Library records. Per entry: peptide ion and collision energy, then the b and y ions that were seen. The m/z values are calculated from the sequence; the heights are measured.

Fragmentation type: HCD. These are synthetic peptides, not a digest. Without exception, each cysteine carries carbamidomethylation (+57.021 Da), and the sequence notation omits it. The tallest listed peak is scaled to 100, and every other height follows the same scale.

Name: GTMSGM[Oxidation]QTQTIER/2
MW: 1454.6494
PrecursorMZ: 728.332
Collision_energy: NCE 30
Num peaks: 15
159.076 11 b2
175.119 4 y1
377.149 16 b4
434.170 6 b5
518.293 79 y4
583.777 11 y10^2+
649.297 24 y11^2+
699.821 6 y12^2+
709.264 9 b7
747.400 100 y6
875.458 49 y7
1022.494 18 y8
1079.515 53 y9
1166.547 56 y10
1297.588 8 y11

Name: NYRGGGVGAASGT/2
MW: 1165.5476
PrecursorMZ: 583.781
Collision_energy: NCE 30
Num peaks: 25
120.066 21 y1
177.087 27 y2
264.119 15 y3
278.114 2 b2
335.156 11 y4
352.677 1 b7^2+
381.188 12 b8^2+
406.193 1 y5
416.707 59 b9^2+
434.215 9 b3
452.225 22 b10^2+
463.215 4 y6
491.236 1 b4
495.741 15 b11^2+
524.252 4 b12^2+
548.258 5 b5
605.279 6 b6
704.347 35 b7
733.348 4 y10
761.369 35 b8
832.406 77 b9
889.449 5 y11
903.443 100 b10
990.475 36 b11
1047.497 8 b12

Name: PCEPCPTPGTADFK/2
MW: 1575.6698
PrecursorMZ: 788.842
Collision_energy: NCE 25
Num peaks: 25
147.113 4 y1
258.091 41 b2
294.181 25 y2
387.133 100 b3
409.208 4 y3
480.245 3 y4
484.186 3 b4
581.293 2 y5
595.779 16 y11^2+
638.314 2 y6
644.217 17 b5
660.300 5 y12^2+
735.367 38 y7
740.316 7 y13^2+
836.415 2 y8
842.317 20 b7
933.468 33 y9
1093.498 6 y10
1097.439 1 b10
1168.476 2 b11
1190.551 96 y11
1283.503 15 b12
1319.594 15 y12
1430.572 2 b13
1479.624 1 y13

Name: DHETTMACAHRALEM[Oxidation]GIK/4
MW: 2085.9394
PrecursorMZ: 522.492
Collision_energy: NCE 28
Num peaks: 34
147.113 13 y1
253.093 34 b2
260.197 4 y2
317.218 2 y3
357.531 2 y9^3+
381.210 5 y10^3+
382.136 13 b3
393.658 5 b7^2+
434.553 14 y11^3+
458.232 19 y12^3+
461.196 1 b12^3+
464.254 4 y4
467.263 7 y8^2+
483.183 12 b4
498.891 2 b13^3+
501.912 8 y13^3+
535.595 4 y14^3+
535.792 24 y9^2+
541.905 2 b14^3+
569.278 6 y15^3+
571.311 50 y10^2+
584.231 52 b5
593.296 2 y5
609.924 7 b16^3+
612.292 4 y16^3+
651.326 93 y11^2+
657.978 4 y17^3+
686.845 100 y12^2+
706.380 2 y6
715.272 25 b6
752.365 23 y13^2+
786.309 14 b7
802.889 6 y14^2+
914.382 5 b16^2+

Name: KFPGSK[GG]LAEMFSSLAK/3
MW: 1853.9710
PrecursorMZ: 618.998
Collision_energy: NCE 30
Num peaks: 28
147.113 12 y1
218.150 11 y2
259.142 7 b5^2+
276.171 39 b2
326.687 2 y6^2+
331.234 4 y3
373.223 2 b3
392.207 2 y7^2+
418.266 7 y4
436.753 4 b7^2+
472.272 5 b8^2+
505.298 19 y5
517.277 4 b5
536.793 5 b9^2+
602.313 4 b10^2+
652.366 41 y6
741.885 4 y13^2+
759.415 8 b6
762.879 4 b13^2+
783.407 44 y7
790.411 100 y14^2+
863.945 14 y15^2+
872.499 7 b7
912.450 46 y8
943.536 5 b8
983.487 41 y9
1072.579 4 b9
1096.571 9 y10

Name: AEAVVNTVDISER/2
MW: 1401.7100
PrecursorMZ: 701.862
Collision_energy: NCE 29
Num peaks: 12
175.119 12 y1
201.087 46 b2
272.124 100 b3
371.193 59 b4
391.194 11 y3
504.278 9 y4
619.305 35 y5
718.373 25 y6
819.421 35 y7
933.464 94 y8
1032.532 94 y9
1131.600 24 y10

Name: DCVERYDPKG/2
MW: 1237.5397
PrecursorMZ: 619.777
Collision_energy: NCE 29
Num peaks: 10
204.134 8 y2
276.065 6 b2
301.187 100 y3
469.687 1 b7^2+
562.264 3 y9^2+
823.340 6 b6
864.421 1 y7
938.367 93 b7
963.489 2 y8
1035.420 2 b8

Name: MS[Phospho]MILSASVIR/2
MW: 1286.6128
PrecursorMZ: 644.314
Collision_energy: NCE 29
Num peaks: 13
175.119 6 y1
288.203 3 y2
299.046 6 b2
387.271 3 y3
430.087 4 b3
474.303 14 y4
543.171 5 b4
545.341 21 y5
632.373 81 y6
745.457 100 y7
858.541 31 y8
989.581 8 y9
1156.580 2 y10